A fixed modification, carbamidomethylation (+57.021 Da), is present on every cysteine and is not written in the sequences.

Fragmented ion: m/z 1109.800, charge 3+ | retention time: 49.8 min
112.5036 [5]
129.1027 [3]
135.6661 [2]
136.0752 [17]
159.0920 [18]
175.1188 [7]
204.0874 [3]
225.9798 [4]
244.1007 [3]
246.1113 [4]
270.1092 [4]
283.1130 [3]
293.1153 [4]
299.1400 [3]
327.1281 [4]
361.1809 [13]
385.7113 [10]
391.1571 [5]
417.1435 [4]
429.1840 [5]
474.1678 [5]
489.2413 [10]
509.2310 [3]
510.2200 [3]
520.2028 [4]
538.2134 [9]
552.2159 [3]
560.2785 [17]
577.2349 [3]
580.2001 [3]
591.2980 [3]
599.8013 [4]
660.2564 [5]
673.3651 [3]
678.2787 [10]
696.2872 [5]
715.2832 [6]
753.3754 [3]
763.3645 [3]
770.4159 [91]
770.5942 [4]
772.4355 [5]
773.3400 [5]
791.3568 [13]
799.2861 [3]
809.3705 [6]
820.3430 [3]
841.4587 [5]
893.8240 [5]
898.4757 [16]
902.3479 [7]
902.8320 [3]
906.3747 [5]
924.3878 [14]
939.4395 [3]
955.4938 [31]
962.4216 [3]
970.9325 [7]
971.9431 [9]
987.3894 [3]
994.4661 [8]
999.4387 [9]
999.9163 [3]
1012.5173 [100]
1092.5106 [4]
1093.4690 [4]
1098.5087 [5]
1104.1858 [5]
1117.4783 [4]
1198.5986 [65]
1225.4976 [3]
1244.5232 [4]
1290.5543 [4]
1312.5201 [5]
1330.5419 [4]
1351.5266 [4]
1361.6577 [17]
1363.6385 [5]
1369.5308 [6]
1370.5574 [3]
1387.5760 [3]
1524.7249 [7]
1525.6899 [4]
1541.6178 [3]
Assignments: 175.1188: y1 +R; 361.1809: y3 +GE; 489.2413: y4 +Q; 560.2785: y5 +A; 673.3651: y6 +L; 770.4159: y7 +P; 385.7113: y7++; 841.4587: y8 +A; 898.4757: y9 +G; 955.4938: y10 +G; 1012.5173: y11 +G; 1198.5986: y12 +W; 599.8013: y12++; 1361.6577: y13 +Y; 1524.7249: y14 +Y; 970.9325: y18++; 999.4387: y19++ +G; 246.1113: b3 +TGS; 538.2134: b5 +YE; 696.2872: b7 +GT; 809.3705: b8 +L; 924.3878: b9 +D; 1541.6178: b16; 962.4216: y18-NH3++; 391.1571: b4-H2O; 520.2028: b5-H2O; 678.2787: b7-H2O; 791.3568: b8-H2O; 906.3747: b9-H2O; 1369.5308: b14-H2O; 510.2200: a5; 270.1092: int PGD; 293.1153: int YE; 327.1281: int GPGD; 417.1435: int PGDM[Oxidation]; 474.1678: int M[Oxidation]YY; 136.0752: imm(Y); 159.0920: imm(W)
Rank 1: TGSYEGTLDGDM[Oxidation]SGPGDM[Oxidation]YYWGGGAPLAQGER - very high
Calculated monoisotopic mass: 3326.3768 Da
Explained intensity: 75%
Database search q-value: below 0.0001
Residues the ladder does not order: T1-S3, Y4-E5, G6-T7, G10-S13, P15-G16, D17-M18, G30-E31

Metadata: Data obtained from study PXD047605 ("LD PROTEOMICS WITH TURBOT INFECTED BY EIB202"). Species sampled: Scophthalmus maximus. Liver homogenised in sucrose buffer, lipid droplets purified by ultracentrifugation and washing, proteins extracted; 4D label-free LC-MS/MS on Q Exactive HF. Sample details: material: liver lipid droplets; time: 48 hours post-injection; treatment: PBS injection (control). Digestion protease: trypsin. These are HCD spectra acquired on Q Exactive HF.